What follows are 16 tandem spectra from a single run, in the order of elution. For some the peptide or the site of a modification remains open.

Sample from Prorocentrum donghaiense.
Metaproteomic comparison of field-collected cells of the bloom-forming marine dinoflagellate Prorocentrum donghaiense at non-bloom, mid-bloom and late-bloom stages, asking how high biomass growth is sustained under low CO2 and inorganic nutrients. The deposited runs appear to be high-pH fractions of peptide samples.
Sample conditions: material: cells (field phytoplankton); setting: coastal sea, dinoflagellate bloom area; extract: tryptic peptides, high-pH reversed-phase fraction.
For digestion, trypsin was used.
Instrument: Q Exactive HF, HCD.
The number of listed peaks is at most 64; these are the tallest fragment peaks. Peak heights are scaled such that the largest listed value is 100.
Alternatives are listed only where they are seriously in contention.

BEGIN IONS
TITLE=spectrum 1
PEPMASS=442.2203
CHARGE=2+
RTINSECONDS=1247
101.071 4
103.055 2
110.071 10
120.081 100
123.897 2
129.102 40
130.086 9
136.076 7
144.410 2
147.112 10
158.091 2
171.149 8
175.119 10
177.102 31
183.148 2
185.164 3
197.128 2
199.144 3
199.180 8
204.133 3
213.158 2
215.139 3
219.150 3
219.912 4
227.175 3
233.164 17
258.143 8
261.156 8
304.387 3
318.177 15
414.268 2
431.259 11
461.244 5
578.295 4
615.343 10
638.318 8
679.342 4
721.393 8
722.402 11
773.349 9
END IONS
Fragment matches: {"imm(F)": 120.081, "y1-H2O": 129.102, "a2": 177.102, "y4": 318.177, "y5": 431.259, "y7-CH4SO": 615.343, "y1": 147.112, "y1-NH3": 130.086, "y3": 261.156, "y7": 679.342, "y6": 578.295, "y2": 204.133}
Sequence: GFTM[Oxidation]IGGGK (confidence 98%)

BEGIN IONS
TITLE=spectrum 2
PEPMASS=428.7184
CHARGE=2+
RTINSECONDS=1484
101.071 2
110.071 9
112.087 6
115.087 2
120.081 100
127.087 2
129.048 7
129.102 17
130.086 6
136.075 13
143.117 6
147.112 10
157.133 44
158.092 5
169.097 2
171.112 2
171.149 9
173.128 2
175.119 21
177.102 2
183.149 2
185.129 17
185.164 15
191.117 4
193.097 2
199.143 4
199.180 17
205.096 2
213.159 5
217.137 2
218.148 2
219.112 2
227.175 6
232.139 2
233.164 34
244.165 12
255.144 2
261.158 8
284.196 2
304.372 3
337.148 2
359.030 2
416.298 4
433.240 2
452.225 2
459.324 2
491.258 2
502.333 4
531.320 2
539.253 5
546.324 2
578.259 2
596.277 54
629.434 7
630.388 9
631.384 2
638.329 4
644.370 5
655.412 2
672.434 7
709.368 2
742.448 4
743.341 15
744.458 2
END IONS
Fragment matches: {"imm(F)": 120.081, "y6": 596.277, "a2": 233.164, "y1": 175.119, "y7": 743.341, "imm(Y)": 136.075, "b2": 261.158, "imm(R-NH3)": 112.087, "y5": 539.253, "y1-NH3": 158.092, "y6-H2O": 578.259, "y4": 452.225, "internal FG": 205.096, "internal FG-CO": 177.102, "y2": 232.139}
Sequence: LFGSGYGR (confidence 90%)

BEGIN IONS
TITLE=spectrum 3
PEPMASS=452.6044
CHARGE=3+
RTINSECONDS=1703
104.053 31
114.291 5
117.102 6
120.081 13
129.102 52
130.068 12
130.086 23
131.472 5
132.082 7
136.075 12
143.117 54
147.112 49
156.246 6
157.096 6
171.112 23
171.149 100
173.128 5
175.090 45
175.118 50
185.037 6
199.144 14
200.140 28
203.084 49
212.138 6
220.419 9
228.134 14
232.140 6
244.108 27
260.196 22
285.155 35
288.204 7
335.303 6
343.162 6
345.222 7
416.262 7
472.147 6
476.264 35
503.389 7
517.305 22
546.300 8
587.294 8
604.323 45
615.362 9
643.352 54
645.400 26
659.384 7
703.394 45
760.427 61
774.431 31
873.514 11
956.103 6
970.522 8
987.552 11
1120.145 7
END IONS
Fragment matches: {"a2": 171.149, "y6": 760.427, "y1": 175.118, "internal GLN": 285.155, "y5": 645.400, "y4": 517.305, "b2": 199.144, "y7": 873.514, "y8": 987.552, "y8-NH3": 970.522, "y3": 416.262, "y2": 288.204, "internal NID": 343.162}
Sequence: VVGLNIDKTQIR (confidence 99%)

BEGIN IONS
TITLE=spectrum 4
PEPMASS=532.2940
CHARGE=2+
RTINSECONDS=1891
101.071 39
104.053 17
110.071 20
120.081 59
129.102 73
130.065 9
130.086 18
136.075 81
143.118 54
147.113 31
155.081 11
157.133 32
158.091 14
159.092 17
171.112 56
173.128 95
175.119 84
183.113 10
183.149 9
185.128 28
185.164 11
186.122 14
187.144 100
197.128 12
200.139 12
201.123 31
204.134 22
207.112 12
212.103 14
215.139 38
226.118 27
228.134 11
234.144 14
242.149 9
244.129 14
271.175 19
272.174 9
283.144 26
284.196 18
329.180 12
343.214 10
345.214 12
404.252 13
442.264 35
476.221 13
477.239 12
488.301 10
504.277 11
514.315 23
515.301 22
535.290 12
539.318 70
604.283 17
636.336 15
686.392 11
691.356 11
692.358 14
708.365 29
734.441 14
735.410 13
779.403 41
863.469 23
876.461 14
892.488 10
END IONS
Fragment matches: {"a2": 173.128, "y1-H2O": 129.102, "imm(Q)": 101.071, "b2": 201.123, "y1": 147.113, "y8": 863.469, "y1-NH3": 130.086, "imm(M)": 104.053, "y6": 636.336, "y2": 234.144, "y4": 404.252, "y7": 735.410, "y5": 535.290, "b3": 329.180, "b2-H2O": 183.113}
Sequence: SLQVTMGLSK (confidence 95%)

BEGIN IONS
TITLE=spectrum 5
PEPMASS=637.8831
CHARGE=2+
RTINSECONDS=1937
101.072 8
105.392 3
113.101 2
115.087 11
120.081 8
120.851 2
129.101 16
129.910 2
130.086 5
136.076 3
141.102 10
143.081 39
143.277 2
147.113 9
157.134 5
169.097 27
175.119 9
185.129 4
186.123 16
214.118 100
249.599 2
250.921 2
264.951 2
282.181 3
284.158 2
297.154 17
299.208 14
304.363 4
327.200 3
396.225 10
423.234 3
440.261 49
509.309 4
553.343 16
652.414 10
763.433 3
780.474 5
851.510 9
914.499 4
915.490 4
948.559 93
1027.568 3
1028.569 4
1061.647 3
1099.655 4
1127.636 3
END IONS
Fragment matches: {"b3": 214.118, "y9": 948.559, "y4": 440.261, "b2": 143.081, "internal PA": 169.097, "internal PAQ": 297.154, "a3": 186.123, "y5": 553.343, "a4": 299.208, "a2": 115.087, "internal PAQV": 396.225, "y6": 652.414, "internal PA-CO": 141.102, "y1": 175.119, "y8": 851.510, "imm(Q)": 101.072, "internal AL-CO": 157.134, "y7": 780.474, "internal PAQVL": 509.309, "internal AL": 185.129, "y4-NH3": 423.234, "y10": 1061.647, "b4": 327.200, "internal ALP": 282.181}
Sequence: AAALPAQVLPPAR (confidence 99%)

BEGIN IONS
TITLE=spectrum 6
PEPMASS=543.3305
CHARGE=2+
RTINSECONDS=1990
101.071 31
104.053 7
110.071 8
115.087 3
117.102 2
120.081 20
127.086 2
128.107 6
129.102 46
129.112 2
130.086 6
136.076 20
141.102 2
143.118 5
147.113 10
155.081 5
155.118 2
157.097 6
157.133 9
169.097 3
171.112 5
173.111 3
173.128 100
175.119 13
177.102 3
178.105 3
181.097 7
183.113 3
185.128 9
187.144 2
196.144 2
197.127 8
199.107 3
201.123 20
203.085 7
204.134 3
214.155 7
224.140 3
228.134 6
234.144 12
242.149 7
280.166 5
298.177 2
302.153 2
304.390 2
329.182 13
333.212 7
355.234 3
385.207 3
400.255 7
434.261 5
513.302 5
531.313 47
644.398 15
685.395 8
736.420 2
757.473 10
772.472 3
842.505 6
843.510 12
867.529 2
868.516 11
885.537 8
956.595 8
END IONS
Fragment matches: {"a2": 173.128, "y5": 531.313, "y1-H2O": 129.102, "imm(Q)": 101.071, "b2": 201.123, "y6": 644.398, "b3": 329.182, "y2": 234.144, "y8-NH3": 868.516, "y1": 147.113, "y7": 757.473, "y8": 885.537, "internal QL-CO": 214.155, "y3": 333.212, "internal PT-H2O": 181.097, "internal QL": 242.149, "y1-NH3": 130.086, "internal VQ": 228.134, "y4": 434.261, "internal PT-CO": 171.112, "internal PTV-H2O": 280.166, "y5-H2O": 513.302, "internal QLL": 355.234, "b2-H2O": 183.113, "internal PTVS": 385.207, "internal PT": 199.107, "internal PTV": 298.177, "b7-NH3": 736.420, "y8-H2O": 867.529}
Sequence: TVQLLPTVSK (confidence 99%)

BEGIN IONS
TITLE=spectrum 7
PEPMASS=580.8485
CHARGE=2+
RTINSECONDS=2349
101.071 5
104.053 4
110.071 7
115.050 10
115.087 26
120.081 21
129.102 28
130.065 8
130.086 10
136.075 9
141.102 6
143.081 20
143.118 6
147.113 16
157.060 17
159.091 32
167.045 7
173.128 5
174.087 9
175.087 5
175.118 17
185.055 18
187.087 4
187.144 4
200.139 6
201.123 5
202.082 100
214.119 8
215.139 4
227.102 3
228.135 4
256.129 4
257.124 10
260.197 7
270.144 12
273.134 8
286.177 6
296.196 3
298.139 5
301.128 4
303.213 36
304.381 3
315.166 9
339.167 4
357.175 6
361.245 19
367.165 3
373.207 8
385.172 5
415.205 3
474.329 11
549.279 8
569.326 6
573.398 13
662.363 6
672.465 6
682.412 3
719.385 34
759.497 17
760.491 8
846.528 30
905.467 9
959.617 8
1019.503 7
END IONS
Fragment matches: {"b2": 202.082, "y8": 846.528, "y1-H2O": 129.102, "y3": 361.245, "b2-NH3": 185.055, "y7": 759.497, "y1": 147.113, "y5": 573.398, "y4": 474.329, "y1-NH3": 130.086, "b3": 315.166, "a2": 174.087, "y9": 959.617, "internal SSVV": 373.207, "y2": 260.197, "y6": 672.465, "internal SVV": 286.177, "b4-NH3": 385.172, "b3-NH3": 298.139}
Sequence: SNLSSVVITLK (confidence 99%)

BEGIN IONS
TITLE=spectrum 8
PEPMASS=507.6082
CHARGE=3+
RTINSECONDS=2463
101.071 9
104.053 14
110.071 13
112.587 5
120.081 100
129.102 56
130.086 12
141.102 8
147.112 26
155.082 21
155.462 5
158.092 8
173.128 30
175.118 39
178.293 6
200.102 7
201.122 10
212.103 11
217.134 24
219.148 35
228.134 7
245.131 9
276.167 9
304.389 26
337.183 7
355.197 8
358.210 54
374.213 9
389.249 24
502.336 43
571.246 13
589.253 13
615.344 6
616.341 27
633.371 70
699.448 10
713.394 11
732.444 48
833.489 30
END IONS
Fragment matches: {"y5": 633.371, "y6-NH3++": 358.210, "y6": 732.444, "y4": 502.336, "y1": 175.118, "y7": 833.489, "internal VT-CO": 173.128, "y5-NH3": 616.341, "internal ML-CO": 217.134, "y3": 389.249, "imm(M)": 104.053, "b6": 589.253, "b6-H2O": 571.246, "internal VT": 201.122, "a1": 101.071, "internal ML": 245.131, "y2": 276.167, "y1-NH3": 158.092, "b2": 200.102}
Sequence: QATSSNVTVMLLTR (confidence 99%)

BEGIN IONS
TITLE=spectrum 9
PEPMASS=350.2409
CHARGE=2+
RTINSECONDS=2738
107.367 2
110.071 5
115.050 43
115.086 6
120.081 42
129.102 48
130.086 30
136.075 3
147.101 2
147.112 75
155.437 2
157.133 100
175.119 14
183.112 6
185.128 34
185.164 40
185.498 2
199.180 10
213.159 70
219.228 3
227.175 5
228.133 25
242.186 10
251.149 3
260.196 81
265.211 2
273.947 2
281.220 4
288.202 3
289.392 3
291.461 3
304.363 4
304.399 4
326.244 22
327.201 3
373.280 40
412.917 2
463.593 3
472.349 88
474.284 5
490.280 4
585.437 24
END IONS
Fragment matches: none made
Sequence: unassigned

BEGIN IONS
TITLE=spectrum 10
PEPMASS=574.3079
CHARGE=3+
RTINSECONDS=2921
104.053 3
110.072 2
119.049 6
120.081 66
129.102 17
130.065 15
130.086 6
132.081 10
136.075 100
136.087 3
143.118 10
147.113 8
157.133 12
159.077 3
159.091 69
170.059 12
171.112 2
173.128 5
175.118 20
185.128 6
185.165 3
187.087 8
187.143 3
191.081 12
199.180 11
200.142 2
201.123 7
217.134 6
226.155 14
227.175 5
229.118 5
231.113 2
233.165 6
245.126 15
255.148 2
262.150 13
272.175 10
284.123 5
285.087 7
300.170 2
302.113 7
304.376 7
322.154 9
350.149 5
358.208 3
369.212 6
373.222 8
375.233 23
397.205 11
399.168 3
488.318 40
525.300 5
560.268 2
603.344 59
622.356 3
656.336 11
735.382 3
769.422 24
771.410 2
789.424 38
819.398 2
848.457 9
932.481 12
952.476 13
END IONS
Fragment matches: {"imm(Y)": 136.075, "imm(W)": 159.091, "imm(F)": 120.081, "y5": 603.344, "y4": 488.318, "y6": 789.424, "b7": 769.422, "y3": 375.233, "y1": 175.118, "b2": 245.126, "internal PK": 226.155, "y7": 952.476, "y2": 262.150, "b8": 932.481, "internal LL-CO": 199.180, "b6": 656.336, "internal PEGI": 397.205, "internal GI-CO": 143.118, "internal YW-CO": 322.154, "b3": 373.222, "internal WD": 302.113, "internal LS": 201.123, "a2": 217.134, "internal PEG": 284.123, "internal LS-CO": 173.128, "internal LL": 227.175, "internal YW": 350.149, "internal DL": 229.118, "internal PKPEGI": 622.356, "y3-NH3": 358.208, "internal PEGIY": 560.268, "internal GI": 171.112, "y6-H2O": 771.410}
Sequence: FPKPEGIYWDLLSR (confidence 99%)

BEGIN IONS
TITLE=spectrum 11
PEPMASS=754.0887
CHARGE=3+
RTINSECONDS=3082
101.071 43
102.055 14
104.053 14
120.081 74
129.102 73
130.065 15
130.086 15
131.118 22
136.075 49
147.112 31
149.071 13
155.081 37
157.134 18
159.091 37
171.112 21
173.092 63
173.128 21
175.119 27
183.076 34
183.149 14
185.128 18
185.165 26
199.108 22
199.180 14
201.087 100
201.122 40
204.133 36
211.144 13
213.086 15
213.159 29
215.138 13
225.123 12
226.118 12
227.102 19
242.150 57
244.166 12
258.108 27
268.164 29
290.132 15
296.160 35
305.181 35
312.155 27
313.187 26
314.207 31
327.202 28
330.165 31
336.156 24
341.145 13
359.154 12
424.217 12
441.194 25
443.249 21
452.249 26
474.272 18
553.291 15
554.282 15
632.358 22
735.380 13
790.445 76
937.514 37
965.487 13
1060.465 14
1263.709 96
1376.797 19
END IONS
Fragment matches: {"b2": 201.087, "y11": 1263.709, "y7": 790.445, "imm(F)": 120.081, "y1-H2O": 129.102, "a2": 173.092, "imm(Q)": 101.071, "y8": 937.514, "y2": 204.133, "b3-H2O": 296.160, "y3": 305.181, "b2-H2O": 183.076, "internal TVI": 314.207, "internal ETV": 330.165, "y1": 147.112, "internal PTK": 327.202, "internal ETV-H2O": 312.155, "internal ALQ": 313.187, "y4": 452.249, "y11++": 632.358, "internal ETVI": 443.249, "y12": 1376.797, "internal PTKF": 474.272, "y1-NH3": 130.086, "a1": 102.055, "internal QET-H2O": 341.145, "b4-H2O": 424.217, "internal QET": 359.154}
Sequence: EALQETVILPTKFPQLFTGK (confidence 90%)

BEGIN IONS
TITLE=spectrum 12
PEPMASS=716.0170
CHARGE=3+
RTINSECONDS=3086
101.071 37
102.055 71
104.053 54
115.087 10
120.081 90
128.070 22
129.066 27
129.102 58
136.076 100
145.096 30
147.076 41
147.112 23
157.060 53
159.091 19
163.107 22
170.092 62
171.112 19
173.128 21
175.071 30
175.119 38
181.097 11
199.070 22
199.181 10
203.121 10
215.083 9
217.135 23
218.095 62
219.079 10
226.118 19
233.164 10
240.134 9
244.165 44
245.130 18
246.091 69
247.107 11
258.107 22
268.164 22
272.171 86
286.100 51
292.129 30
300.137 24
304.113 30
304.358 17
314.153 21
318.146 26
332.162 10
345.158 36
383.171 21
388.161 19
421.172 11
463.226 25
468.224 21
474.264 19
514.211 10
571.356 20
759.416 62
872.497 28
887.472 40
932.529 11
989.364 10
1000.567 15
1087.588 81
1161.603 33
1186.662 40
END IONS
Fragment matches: none made
Sequence: no reliable match

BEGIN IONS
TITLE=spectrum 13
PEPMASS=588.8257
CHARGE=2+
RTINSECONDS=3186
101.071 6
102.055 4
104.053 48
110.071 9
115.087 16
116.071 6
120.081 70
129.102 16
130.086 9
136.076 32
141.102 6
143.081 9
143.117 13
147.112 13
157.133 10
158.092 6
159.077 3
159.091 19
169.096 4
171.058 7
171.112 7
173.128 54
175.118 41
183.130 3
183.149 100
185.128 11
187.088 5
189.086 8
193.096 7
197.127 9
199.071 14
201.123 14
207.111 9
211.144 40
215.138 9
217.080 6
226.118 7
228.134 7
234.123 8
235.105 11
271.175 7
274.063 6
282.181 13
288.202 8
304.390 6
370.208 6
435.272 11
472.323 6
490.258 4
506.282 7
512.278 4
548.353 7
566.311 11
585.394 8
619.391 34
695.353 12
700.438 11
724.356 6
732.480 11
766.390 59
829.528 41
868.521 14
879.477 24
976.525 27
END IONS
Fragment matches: {"imm(F)": 120.081, "y6": 766.390, "a2": 173.128, "imm(M)": 104.053, "y1": 175.118, "y8": 976.525, "y7": 879.477, "b2": 201.123, "internal PLA": 282.181, "y5": 695.353, "y4": 566.311, "y3": 435.272, "y2": 288.202, "y2-NH3": 271.175, "y1-NH3": 158.092, "imm(E)": 102.055}
Sequence: SIPLAEMFLR (confidence 99%)

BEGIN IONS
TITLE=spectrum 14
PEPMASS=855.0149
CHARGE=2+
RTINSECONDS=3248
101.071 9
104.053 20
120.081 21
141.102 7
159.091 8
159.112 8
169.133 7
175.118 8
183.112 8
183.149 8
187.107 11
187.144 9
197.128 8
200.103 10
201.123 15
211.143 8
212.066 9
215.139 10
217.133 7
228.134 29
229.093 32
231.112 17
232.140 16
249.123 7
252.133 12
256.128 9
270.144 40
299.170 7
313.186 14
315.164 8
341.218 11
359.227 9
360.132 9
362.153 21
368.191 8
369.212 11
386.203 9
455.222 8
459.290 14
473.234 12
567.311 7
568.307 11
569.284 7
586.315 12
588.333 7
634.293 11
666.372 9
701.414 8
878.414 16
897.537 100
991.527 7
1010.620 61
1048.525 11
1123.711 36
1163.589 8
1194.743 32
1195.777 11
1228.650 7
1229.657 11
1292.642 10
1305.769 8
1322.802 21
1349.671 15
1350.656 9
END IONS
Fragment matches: {"y8": 897.537, "y9": 1010.620, "b3-H2O": 270.144, "y10": 1123.711, "y11": 1194.743, "y12": 1322.802, "b2": 201.123, "internal QAI": 313.186, "b6": 586.315, "b4-H2O": 369.212, "b6-H2O": 568.307, "imm(Q)": 101.071, "internal SVQA": 386.203, "b2-H2O": 183.112, "internal SVQ": 315.164, "y12-NH3": 1305.769, "internal VQA": 299.170, "b6-NH3": 569.284}
Sequence: ISSVQAILPLLEQVAK (confidence 90%)

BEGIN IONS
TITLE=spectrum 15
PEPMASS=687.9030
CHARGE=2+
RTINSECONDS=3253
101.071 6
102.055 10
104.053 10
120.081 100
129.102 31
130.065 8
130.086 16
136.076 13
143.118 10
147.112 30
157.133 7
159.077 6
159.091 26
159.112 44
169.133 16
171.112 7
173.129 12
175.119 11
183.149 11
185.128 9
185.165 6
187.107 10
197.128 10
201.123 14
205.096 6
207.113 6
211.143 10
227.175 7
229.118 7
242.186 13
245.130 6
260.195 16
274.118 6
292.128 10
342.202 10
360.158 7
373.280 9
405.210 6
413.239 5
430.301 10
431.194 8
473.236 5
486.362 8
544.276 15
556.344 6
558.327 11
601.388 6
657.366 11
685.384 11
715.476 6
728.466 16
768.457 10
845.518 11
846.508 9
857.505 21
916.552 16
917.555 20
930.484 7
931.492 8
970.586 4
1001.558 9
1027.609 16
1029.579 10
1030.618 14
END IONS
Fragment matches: {"imm(F)": 120.081, "y1-H2O": 129.102, "y1": 147.112, "y8": 857.505, "y2": 260.195, "y10": 1027.609, "y7": 728.466, "y1-NH3": 130.086, "b2": 201.123, "y2-H2O": 242.186, "a2": 173.129, "imm(E)": 102.055, "internal SFG": 292.128, "y4": 430.301, "y3": 373.280, "imm(Q)": 101.071, "b4": 405.210, "internal SFG-H2O": 274.118, "internal IEGL": 413.239, "y9": 970.586}
Sequence: LSFGIEGLQGLLK (confidence 99%)

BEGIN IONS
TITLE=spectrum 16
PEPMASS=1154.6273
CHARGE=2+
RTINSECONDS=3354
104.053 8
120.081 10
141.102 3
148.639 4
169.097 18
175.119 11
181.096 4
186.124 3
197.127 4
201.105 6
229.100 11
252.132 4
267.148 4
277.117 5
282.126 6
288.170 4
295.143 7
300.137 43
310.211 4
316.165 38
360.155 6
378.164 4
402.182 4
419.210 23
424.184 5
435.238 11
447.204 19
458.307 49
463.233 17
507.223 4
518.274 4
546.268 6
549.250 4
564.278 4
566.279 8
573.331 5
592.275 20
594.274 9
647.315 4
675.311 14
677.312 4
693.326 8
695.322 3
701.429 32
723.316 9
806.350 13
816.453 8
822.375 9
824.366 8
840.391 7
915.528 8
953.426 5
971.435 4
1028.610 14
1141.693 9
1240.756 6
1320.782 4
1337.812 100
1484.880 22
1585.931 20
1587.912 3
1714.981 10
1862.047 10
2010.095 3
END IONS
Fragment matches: none made
Sequence: unknown